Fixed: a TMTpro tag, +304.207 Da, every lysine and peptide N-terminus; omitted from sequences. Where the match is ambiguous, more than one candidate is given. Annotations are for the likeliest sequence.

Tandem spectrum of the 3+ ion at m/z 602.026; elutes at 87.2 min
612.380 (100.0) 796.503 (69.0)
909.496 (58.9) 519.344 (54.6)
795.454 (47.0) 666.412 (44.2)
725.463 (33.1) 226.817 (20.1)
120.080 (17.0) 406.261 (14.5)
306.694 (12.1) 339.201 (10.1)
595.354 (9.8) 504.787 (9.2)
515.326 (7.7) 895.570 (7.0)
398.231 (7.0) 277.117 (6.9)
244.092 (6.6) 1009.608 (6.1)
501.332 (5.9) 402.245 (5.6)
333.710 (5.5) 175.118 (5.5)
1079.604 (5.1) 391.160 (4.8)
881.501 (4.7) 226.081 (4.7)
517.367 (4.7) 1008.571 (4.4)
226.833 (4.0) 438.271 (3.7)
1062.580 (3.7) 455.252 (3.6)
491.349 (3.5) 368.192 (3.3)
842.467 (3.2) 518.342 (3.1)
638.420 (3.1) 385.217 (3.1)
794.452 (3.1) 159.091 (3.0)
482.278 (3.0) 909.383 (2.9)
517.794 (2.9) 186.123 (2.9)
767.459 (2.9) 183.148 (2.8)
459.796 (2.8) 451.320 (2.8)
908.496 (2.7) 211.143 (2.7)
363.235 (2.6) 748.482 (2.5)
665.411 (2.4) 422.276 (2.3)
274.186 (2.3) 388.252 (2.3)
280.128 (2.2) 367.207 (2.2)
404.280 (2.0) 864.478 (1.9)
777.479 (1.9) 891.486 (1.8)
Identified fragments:
612.380  y5
796.503  y7
909.496  b5
519.344  b2
795.454  b4
666.412  b3
725.463  y6
120.080  immonium F
406.261  b1
306.694  y5 2+
339.201  int. PLQ
595.354  y5-NH3
515.326  y4
895.570  y8
277.117  int. FE
244.092  int. EN
1009.608  y9
501.332  b2-H2O
402.245  y3
175.118  y1
1079.604  b7
391.160  int. FEN
881.501  a5
226.081  int. EN-H2O
1008.571  b6
438.271  int. PLQV
1062.580  b7-NH3
491.349  a2
638.420  a3
385.217  y3-NH3
767.459  a4
183.148  int. LP-CO
211.143  int. LP
363.235  y6 2+
274.186  y2
891.486  b5-H2O
First choice: TIFENVALPLQVR
P(correct): 99%
Modifications: only the fixed ones; Calculated monoisotopic mass: 1803.0579 Da; Backbone bonds with an ion: 12 of 12; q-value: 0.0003; Organism: Bdellovibrio bacteriovorus

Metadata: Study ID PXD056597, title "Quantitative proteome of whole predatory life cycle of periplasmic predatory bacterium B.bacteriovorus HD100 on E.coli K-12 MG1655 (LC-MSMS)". Species: Bdellovibrio bacteriovorus HD100. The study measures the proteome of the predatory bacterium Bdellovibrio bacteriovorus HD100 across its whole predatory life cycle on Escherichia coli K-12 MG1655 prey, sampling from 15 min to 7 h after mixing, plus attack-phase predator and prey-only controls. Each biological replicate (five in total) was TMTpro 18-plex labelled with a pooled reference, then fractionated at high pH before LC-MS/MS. The sample: strain: HD100 and K-12 MG1655; material: cell pellet; genotype: wild type; medium: Ca/HEPES buffer. The sample was digested using trypsin. The spectra were recorded on Orbitrap Fusion Lumos.